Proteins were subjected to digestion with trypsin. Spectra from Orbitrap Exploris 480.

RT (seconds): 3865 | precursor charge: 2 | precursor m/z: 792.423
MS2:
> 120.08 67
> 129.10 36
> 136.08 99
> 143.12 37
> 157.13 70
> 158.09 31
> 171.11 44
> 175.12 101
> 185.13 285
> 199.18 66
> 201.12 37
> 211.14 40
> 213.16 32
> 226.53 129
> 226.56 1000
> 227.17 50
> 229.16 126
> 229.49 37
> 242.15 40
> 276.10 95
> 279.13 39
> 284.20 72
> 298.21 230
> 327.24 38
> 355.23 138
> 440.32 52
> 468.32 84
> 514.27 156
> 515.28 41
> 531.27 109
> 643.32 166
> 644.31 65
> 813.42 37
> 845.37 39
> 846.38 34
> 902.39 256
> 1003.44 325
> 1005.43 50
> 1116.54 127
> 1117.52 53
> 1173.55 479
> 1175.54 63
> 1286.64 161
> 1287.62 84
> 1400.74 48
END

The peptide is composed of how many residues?
16 residues in total.

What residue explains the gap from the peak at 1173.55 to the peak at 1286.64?
For a gap of 113.09, the match is leucine or isoleucine (L/I), with residue mass 113.08.

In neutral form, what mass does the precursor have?
Taking the proton mass 1.00728 off the m/z and then multiplying by 2 gives 1582.831 Da.

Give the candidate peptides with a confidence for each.
AIIIGLTGSDEPQGGR [almost certain, 99%]

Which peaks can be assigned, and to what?
143.12 internal-IG-CO, 157.13 a2, 158.09 y1-NH3, 171.11 internal-IG, 175.12 y1, 185.13 b2, 199.18 internal-II-CO, 227.17 internal-II, 284.20 internal-IIG, 298.21 b3, 440.32 a5, 468.32 b5, 514.27 y5, 643.32 y6, 845.37 y8, 902.39 y9, 1003.44 y10, 1116.54 y11, 1173.55 y12, 1286.64 y13

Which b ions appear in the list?
b2, b3 and b5.

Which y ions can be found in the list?
y1, y5, y6, y8, y9, y10, y11, y12 and y13.

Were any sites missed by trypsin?
No, none.